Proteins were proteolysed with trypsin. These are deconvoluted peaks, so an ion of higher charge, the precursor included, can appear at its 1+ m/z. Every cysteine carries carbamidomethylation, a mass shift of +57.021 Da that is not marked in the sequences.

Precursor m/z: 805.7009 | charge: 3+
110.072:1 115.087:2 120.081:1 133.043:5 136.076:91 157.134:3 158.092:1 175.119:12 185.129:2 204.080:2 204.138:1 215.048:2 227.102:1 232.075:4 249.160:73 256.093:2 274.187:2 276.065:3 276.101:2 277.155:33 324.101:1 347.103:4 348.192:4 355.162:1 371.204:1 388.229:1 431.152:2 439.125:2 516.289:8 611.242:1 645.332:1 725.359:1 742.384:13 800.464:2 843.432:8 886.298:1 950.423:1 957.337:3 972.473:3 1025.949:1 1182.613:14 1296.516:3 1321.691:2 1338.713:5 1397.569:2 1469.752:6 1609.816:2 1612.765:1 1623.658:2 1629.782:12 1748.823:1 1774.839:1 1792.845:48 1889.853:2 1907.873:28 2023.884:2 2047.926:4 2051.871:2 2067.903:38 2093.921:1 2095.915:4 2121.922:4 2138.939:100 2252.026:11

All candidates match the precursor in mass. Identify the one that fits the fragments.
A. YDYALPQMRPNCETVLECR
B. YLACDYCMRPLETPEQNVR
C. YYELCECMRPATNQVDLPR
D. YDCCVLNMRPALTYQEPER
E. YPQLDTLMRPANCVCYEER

(B)
Number of matched b and y ions: 2 for A, 19 for B, 2 for C, 3 for D and 2 for E.

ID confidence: 0.99
Matched peaks: 133.043 (C(cam) immonium) | 136.076 (Y immonium) | 157.134 (int LA-CO) | 158.092 (y1-NH3) | 175.119 (y1) | 185.129 (int LA) | 204.080 (int AC-CO) | 227.102 (int PE) | 232.075 (int AC) | 249.160 (a2) | 274.187 (y2) | 276.065 (int CD) | 277.155 (b2) | 324.101 (int YC) | 347.103 (int ACD) | 348.192 (b3) | 355.162 (int PEQ) | 371.204 (y3-NH3) | 388.229 (y3) | 439.125 (int CDY) | 516.289 (y4) | 611.242 (int YCMR) | 645.332 (y5) | 725.359 (y6-NH3) | 742.384 (y6) | 843.432 (y7) | 972.473 (y8) | 1025.949 (y16-NH3^2) | 1182.613 (y10) | 1321.691 (y11-NH3) | 1338.713 (y11) | 1469.752 (y12) | 1612.765 (y13-NH3) | 1629.782 (y13) | 1774.839 (y14-H2O) | 1792.845 (y14) | 1889.853 (y15-H2O) | 1907.873 (y15) | 2067.903 (y16) | 2121.922 (y17-NH3) | 2138.939 (y17) | 2252.026 (y18)